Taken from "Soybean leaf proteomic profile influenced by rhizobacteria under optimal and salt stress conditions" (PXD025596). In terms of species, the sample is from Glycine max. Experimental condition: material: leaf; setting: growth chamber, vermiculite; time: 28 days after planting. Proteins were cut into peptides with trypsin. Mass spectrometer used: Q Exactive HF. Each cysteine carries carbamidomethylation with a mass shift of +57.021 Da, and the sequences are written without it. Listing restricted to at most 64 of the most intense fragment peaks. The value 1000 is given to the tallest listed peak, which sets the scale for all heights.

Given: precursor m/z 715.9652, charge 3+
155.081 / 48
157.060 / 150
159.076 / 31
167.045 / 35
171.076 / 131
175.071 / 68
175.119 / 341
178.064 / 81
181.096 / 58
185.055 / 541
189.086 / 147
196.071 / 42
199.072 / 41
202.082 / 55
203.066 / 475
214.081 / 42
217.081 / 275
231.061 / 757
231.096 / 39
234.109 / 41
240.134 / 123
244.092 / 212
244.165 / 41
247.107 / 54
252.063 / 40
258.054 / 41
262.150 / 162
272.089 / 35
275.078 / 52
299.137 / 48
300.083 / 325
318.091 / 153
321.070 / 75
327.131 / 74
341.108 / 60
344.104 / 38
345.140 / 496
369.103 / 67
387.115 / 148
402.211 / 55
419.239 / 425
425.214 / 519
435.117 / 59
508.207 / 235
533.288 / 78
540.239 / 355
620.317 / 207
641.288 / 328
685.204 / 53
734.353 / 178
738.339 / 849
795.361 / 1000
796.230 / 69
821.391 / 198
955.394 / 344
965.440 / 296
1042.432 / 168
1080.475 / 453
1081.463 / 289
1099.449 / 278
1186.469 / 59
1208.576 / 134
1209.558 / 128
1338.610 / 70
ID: DDSSSSTEEKDGSSNSNPFR (99%)
Mods: none
Molecular formula: C83H128N26O41
Calculated monoisotopic mass: 2144.8730 Da
Matched intensity: 34%
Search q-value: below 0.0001
Species: Glycine max
Observed mass: 2144.874 Da
Order not shown by the fragments: S4-E9, G12-S13, P18-F19
Labelled peaks: y1 = 175.12, y3 = 419.24, y4 = 533.29, y5 = 620.32, y6 = 734.35, y7 = 821.39, y9 = 965.44, y10 = 1080.48, y11 = 1208.58, b2 = 231.06, b3 = 318.09, y3-17 = 402.21, b3-18 = 300.08, b4-18 = 387.12, a2 = 203.07, int. SNP = 299.14